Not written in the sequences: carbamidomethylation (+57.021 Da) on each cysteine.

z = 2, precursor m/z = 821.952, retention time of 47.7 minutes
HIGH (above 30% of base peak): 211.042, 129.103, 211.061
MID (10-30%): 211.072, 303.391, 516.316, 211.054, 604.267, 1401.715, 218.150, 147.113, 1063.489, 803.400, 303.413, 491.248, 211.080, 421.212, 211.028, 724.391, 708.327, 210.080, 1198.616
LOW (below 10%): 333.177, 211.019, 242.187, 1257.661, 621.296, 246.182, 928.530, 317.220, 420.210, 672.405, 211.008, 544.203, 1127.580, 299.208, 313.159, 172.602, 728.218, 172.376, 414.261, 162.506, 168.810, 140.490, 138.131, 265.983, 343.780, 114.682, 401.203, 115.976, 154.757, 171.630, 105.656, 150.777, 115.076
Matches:
1) LKGSGSGQQQGVAQAVK (0.99)
PTMs: none | Monoisotopic mass: 1641.8798 Da | Matched intensity: 26% | Cleavages seen: 10 of 16 | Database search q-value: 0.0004 | Precursor neutral mass: 1641.889 Da | Order not shown by the fragments: L1-K2, G5-Q8, G11-V12
Peak identities:
147.113: y1
246.182: y2
317.220: y3
516.316: y5
672.405: y7
928.530: y9
1257.661: y13
1401.715: y15
242.187: b2
299.208: b3
1127.580: b12
1198.616: b13
129.103: y1-H2O

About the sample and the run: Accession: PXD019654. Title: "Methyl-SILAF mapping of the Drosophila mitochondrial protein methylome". The analysed material came from Drosophila melanogaster. Digest: trypsin. The peptide ions were fragmented by HCD.